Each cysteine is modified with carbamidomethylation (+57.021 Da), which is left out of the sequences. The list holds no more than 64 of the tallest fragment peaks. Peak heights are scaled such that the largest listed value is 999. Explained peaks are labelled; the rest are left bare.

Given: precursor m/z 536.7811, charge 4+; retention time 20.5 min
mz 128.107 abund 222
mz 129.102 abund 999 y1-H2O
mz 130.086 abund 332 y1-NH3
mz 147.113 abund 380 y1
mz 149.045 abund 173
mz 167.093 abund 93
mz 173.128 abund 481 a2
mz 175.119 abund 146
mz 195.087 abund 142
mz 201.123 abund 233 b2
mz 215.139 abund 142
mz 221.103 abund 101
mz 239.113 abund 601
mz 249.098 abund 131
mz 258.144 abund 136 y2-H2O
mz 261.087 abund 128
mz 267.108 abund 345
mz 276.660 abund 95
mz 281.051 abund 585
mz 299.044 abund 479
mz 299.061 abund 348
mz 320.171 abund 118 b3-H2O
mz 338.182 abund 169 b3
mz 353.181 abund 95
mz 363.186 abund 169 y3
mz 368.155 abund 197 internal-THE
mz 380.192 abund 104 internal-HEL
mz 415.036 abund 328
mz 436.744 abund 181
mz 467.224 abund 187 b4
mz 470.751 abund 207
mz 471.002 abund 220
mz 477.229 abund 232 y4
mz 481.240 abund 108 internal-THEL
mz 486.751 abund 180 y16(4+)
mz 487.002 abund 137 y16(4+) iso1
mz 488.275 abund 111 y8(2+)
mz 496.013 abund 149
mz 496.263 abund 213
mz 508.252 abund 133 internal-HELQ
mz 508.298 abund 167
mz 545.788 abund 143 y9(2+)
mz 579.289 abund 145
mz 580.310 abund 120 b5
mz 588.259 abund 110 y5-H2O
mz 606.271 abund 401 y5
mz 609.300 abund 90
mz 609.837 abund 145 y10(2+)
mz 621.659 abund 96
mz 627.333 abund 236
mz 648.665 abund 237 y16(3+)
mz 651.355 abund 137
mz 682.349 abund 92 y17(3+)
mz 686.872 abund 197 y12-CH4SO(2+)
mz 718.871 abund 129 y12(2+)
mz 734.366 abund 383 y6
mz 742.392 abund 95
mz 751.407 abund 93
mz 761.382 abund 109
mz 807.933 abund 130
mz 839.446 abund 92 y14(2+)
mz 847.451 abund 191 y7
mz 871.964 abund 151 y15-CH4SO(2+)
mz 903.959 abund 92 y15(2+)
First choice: VTHELQAM[+15.9949]KDKIKENSEK [99%]
Bonds covered: 15 of 17
Protein: 26S proteasome regulatory subunit 6A (PSMC3, P17980)
Position in protein: 62-79
Observed mass: 2143.095 Da
Residues the ladder does not order: A7-M8, S16-E17

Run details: The sample is from Homo sapiens. Sample conditions: clinical group: histologically normal; time: fetal; material: liver; extract: basic reversed-phase peptide fractionation; method: basic reversed-phase fractionation, LTQ Orbitrap Elite; fraction: 35. Proteins were subjected to digestion with trypsin. How were the ions fragmented? By HCD.